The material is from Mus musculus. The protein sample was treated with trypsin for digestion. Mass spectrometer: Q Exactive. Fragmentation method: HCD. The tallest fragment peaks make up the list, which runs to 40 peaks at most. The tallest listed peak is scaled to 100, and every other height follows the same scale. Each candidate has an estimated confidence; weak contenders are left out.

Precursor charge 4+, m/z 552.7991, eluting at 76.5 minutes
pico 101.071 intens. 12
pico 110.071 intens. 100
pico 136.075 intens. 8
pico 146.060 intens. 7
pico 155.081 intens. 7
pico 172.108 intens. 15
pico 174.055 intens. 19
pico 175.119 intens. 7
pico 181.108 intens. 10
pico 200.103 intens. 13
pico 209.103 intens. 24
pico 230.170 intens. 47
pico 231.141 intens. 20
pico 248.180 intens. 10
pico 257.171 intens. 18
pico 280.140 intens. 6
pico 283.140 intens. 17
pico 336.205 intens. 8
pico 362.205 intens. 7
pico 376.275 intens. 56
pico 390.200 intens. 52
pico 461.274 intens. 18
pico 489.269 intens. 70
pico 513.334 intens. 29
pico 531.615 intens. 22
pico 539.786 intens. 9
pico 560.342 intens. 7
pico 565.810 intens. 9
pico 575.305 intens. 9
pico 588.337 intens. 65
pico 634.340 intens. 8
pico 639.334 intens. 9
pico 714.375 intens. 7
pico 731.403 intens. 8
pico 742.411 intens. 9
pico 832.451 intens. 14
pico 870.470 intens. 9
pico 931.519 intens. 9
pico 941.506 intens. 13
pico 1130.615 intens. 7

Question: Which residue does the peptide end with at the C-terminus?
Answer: Lysine, K.

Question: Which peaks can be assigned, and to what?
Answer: immonium H = 110.071; b2 = 489.269; b3 = 588.337; y1 = 376.275; b1 = 390.200; whole tag = 230.170; y2 = 513.334; internal-AH = 209.103; y2++ = 257.171; a2 = 461.274; internal-PGQ = 283.140; internal-QA-CO = 172.108; y4 = 832.451; b7 = 941.506; internal-QA = 200.103; immonium Q = 101.071; internal-AH-CO = 181.108; b5 = 742.411; b9++ = 575.305; b10++ = 639.334; b6 = 870.470; y7++ = 565.810; y5 = 931.519; b8++ = 539.786; y8++ = 634.340; y3 = 731.403; y3-NH3 = 714.375; a3 = 560.342; internal-PG = 155.081; y7 = 1130.615; a1 = 362.205; internal-AHA = 280.140

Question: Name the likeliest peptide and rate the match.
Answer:
1. (tmt)-C(cam)VVPGQAHAQVTW(diox)HK(tmt) 0.90